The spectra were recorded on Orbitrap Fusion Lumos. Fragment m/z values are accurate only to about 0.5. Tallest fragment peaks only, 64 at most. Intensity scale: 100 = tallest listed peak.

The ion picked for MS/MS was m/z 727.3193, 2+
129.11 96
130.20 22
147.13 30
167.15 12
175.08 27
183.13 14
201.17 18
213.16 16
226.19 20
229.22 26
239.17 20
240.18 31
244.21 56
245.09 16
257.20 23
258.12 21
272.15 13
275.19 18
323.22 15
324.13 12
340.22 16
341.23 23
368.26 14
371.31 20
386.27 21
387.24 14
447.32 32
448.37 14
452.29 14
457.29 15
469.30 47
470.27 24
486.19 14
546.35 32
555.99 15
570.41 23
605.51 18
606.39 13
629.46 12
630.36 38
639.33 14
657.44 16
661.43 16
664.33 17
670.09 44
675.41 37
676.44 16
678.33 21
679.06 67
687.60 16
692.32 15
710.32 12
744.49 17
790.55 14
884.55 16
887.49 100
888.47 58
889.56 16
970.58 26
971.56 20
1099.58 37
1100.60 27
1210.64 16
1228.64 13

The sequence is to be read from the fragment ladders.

The precursor appears at m/z 727.3193 with charge 2+; its neutral mass is 1452.624 Da.

We read the y series from the C-terminus, starting from water plus a proton (19.018):
y1 175.08: +156.06 = R
y 447.32: +272.24 = a gap (residues unknown)
y 546.35: +99.03 = V
y 675.41: +129.06 = E
y 790.55: +115.14 = D
y 887.49: +96.94 = P
Delta mass, final y ion to intact peptide (MH+): 566.14 = a gap (residues unknown)

From the N-terminus, the b series, with one proton (1.007) as its origin:
b2 257.20: +256.19 = tentatively K/Q + K/Q
b3 386.27: +129.07 = E
b5 664.33: +278.06 = a gap (could be D + Y, or F + M, or M + M(+15.99), in either order)

b 386.27 plus y 887.49 differs from the neutral mass plus two protons by 180.88 = a gap (residues unknown)

Together the steps give [gap 256.19]E[gap 180.88]PDEV[gap 272.24]R, with each open stretch written as its mass.

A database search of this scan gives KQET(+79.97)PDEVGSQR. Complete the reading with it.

- KQ: calculated 256.154, observed 256.19
- T(+79.97): calculated 181.014, observed 180.88
- GSQ: calculated 272.112, observed 272.24
Peptide mass: 1452.625 Da (calculated).

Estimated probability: 99%
Peaks accounted for:
175.08  y1
447.32  y4
546.35  y5
675.41  y6
790.55  y7
887.49  y8
257.20  b2
386.27  b3
664.33  b5
970.58  y9-H3PO4
1099.58  y10-H3PO4
239.17  b2-H2O
240.18  b2-NH3
368.26  b3-H2O
469.30  b4-H3PO4
341.23  b6-H3PO4++
229.22  a2
678.33  parent-H3PO4++
676.44  y6 M+1
888.47  y8 M+1
971.56  y9-H3PO4 M+1
1100.60  y10-H3PO4 M+1